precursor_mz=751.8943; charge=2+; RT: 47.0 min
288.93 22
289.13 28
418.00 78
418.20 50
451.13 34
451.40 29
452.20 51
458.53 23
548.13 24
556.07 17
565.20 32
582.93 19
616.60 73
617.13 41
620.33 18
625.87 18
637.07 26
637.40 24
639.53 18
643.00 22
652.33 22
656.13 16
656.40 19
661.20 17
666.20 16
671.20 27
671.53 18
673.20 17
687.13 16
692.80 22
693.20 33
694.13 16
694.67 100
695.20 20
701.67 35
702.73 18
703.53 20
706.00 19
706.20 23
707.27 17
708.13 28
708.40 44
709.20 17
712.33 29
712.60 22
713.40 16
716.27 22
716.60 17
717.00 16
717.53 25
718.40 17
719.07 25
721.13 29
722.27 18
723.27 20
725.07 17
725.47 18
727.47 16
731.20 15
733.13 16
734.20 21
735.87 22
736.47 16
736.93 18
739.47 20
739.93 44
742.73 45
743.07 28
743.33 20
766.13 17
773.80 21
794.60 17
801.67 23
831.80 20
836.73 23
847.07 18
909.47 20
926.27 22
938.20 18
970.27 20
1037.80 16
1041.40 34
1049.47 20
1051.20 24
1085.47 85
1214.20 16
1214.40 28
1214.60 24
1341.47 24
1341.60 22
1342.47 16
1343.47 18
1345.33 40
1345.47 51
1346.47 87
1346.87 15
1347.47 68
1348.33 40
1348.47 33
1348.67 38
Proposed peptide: [+304.2071]-FLYK[+114.0317]DENR
Chance of being right: 30%
Also possible: something else, 70%
Fragment ions: 289.13 is y2, 418.00 is y3, 938.20 is y6, 452.20 is b1, 565.20 is b2, 970.27 is b4, 1085.47 is b5, 1214.40 is b6, 742.73 is prec-18^2+

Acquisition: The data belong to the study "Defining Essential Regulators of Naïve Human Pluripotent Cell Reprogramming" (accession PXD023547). Species sampled: Homo sapiens. Conditions of this sample: material: pluripotent stem cell chromatin; extract: anti-PCGF3+5 chromatin immunoprecipitation (RIME). The protein sample was treated with trypsin for digestion. Fragment spectra were generated by CID and measured on Orbitrap Fusion Lumos. Fragments were measured at unit resolution, so match them within 0.5 m/z.